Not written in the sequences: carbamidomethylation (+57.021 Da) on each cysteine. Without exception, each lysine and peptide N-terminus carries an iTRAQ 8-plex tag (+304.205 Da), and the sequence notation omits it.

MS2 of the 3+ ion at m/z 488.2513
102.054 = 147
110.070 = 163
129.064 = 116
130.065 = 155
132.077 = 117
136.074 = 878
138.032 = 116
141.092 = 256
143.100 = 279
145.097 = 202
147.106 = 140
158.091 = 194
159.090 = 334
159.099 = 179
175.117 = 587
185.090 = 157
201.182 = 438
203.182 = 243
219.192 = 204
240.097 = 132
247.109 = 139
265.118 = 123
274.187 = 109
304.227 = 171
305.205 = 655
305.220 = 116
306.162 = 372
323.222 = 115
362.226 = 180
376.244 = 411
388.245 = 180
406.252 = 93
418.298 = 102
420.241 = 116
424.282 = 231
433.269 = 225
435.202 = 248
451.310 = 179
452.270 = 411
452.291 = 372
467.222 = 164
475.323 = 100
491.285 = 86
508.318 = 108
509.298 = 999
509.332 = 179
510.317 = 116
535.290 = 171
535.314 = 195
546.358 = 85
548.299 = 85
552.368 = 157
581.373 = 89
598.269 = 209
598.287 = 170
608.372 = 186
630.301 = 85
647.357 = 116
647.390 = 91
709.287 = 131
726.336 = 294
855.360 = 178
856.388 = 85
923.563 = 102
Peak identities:
m/z 175.117: y1
m/z 306.162: y2
m/z 435.202: y3
m/z 598.269: y4
m/z 855.360: y6
m/z 608.372: b2
m/z 158.091: y1-NH3
m/z 709.287: y5-H2O
m/z 424.282: a1
m/z 102.054: immonium E
m/z 136.074: immonium Y
Possible identities: {"FRQEYEMR": "95%"}
Formula: C57[13C]7H99N18[15N]O18S
Monoisotopic mass: 1461.7341 Da
Taxon: Arachis hypogaea
Neutral mass: 1461.732 Da

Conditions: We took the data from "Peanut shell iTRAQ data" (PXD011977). The sample derives from Arachis hypogaea. Protein digestion was performed with trypsin. The experiment used TripleTOF 5600 as its mass spectrometer.